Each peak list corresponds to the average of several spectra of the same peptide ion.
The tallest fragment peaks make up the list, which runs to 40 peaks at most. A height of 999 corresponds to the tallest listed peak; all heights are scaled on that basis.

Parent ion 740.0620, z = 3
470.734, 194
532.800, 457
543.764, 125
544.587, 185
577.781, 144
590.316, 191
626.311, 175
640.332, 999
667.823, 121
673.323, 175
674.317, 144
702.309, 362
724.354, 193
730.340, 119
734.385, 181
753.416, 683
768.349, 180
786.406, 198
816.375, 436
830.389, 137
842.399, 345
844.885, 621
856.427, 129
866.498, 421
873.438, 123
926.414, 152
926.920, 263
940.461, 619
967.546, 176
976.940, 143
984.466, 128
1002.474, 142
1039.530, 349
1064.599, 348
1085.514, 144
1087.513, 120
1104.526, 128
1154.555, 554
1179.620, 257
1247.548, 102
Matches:
#1 EERPLSEVVDPTLLGEVHAK: 0.90
Chemical formula: C97H160N26O33
Calculated monoisotopic mass: 2217.1641 Da
Intensity explained: 53%
Explained peaks:
470.734, 194 b8^2
532.800, 457 y10^2
543.764, 125 n/a
544.587, 185 n/a
577.781, 144 b10^2
590.316, 191 y11^2
626.311, 175 b11^2
640.332, 999 y6
667.823, 121 b12-H2O^2
673.323, 175 n/a
674.317, 144 n/a
702.309, 362 n/a
724.354, 193 n/a
730.340, 119 n/a
734.385, 181 n/a
753.416, 683 y7
768.349, 180 n/a
786.406, 198 n/a
816.375, 436 n/a
830.389, 137 n/a
842.399, 345 n/a
844.885, 621 n/a
856.427, 129 n/a
866.498, 421 y8
873.438, 123 n/a
926.414, 152 n/a
926.920, 263 n/a
940.461, 619 b8
967.546, 176 y9
976.940, 143 n/a
984.466, 128 n/a
1002.474, 142 n/a
1039.530, 349 b9
1064.599, 348 y10
1085.514, 144 n/a
1087.513, 120 n/a
1104.526, 128 n/a
1154.555, 554 b10
1179.620, 257 y11
1247.548, 102 n/a

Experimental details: Sampled organism(s): Zea mays. MS2 fragmentation method: CID.